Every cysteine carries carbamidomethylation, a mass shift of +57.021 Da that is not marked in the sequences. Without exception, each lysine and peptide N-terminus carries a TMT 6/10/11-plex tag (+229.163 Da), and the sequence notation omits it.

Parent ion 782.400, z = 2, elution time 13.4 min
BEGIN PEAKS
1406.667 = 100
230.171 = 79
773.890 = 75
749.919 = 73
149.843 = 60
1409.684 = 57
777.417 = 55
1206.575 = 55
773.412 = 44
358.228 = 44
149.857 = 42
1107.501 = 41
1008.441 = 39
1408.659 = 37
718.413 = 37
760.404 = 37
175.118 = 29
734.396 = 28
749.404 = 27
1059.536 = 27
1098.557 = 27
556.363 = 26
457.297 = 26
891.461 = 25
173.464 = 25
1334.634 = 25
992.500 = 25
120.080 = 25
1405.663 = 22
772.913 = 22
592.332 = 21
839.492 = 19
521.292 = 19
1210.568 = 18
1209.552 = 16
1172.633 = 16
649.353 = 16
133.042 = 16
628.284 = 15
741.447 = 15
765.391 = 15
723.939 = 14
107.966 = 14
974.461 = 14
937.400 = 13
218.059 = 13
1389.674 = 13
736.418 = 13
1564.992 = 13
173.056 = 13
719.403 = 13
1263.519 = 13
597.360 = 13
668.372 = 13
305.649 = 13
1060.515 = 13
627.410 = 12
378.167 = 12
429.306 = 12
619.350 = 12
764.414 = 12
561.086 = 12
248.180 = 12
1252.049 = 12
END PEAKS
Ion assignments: 175.118 = y1; 937.400 = y8; 1008.441 = y9; 1107.501 = y10; 1206.575 = y11; 358.228 = b1; 457.297 = b2; 556.363 = b3; 627.410 = b4; 741.447 = b5; 1059.536 = b8; 1172.633 = b9; 1389.674 = b11; 429.306 = a2; 773.890 = p-NH3^2; 133.042 = Imm-C(cam); 230.171 = intact tag
First choice: QVVANCSALCGR
Assignment confidence: secure, 99%
Modified residues: only the fixed ones
Bonds covered: 8 of 11
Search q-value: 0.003
Protein match: Serine hydroxymethyltransferase (CHLRE_09g411900v5, A8J4R9)
Protein positions: 336-347
Taxon: Chlamydomonas reinhardtii
Order taken from the database: C6-A8, C10-G11

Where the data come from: The sample was obtained from Chlamydomonas reinhardtii. The enzyme used for digestion was trypsin. MS instrument: Orbitrap Fusion | fragmentation: HCD.